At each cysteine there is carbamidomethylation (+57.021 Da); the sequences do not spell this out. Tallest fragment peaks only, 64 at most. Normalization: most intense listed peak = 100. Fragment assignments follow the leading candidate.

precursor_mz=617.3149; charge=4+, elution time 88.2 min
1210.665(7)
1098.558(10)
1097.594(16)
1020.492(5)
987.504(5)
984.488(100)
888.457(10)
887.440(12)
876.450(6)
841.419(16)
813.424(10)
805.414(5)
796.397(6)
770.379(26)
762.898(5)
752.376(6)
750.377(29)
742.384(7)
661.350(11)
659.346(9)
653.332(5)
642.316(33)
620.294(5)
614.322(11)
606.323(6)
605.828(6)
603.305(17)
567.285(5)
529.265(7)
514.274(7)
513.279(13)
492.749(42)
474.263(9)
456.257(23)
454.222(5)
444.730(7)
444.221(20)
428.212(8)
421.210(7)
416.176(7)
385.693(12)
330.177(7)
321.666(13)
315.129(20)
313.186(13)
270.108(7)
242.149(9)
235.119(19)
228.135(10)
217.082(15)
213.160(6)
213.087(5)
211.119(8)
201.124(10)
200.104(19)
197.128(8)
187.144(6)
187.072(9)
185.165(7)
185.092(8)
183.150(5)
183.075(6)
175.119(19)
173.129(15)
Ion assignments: 175.119: y1 +R, 474.263: y4 +AVE, 603.305: y5 +E, 750.377: y6 +F, 887.440: y7 +H, 444.221: y7^2, 984.488: y8 +P, 492.749: y8^2, 1097.594: y9 +L, 1210.665: y10 +L, 605.828: y10^2, 762.898: y13^2 +DAQ, 813.424: y14^2 +T, 456.257: b4, 513.279: b5 +G, 642.316: b6 +E, 321.666: b6^2, 770.379: b7 +Q, 385.693: b7^2, 841.419: b8 +A, 421.210: b8^2, 661.350: y11-NH3^2, 211.119: b2-NH3, 752.376: b7-H2O, 620.294: b12-NH3^2, 614.322: a6, 742.384: a7, 187.072: internal GE, 200.104: internal QA, 217.082: internal TD, 235.119: internal PH, 242.149: internal QL, 313.186: internal AQL, 315.129: internal GEQ, 416.176: internal QATD, 428.212: internal DAQL
Possible identities:
1) ARLN[Deamidated]GEQATDAQLLPHFEAVER | fairly high, 95%
Mods: deamidation on N4
Molecular formula: C106H168N32O36
Calculated monoisotopic mass: 2465.2299 Da
Cleavages seen: 14 of 21
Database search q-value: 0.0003
Protein match: Dihydrofolate synthase/folylpolyglutamate synthase (folC, Q1LKI6)
Species: Cupriavidus metallidurans
Precursor neutral mass: 2465.230 Da

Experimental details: The sample comes from Cupriavidus metallidurans CH34. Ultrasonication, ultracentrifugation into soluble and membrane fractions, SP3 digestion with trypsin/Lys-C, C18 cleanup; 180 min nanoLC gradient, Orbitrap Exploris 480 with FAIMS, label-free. Sample details: medium: Tris-buffered mineral salt medium with sodium gluconate. Digestion protease: trypsin. Instrument used: Orbitrap Exploris 480. Fragmentation used: HCD.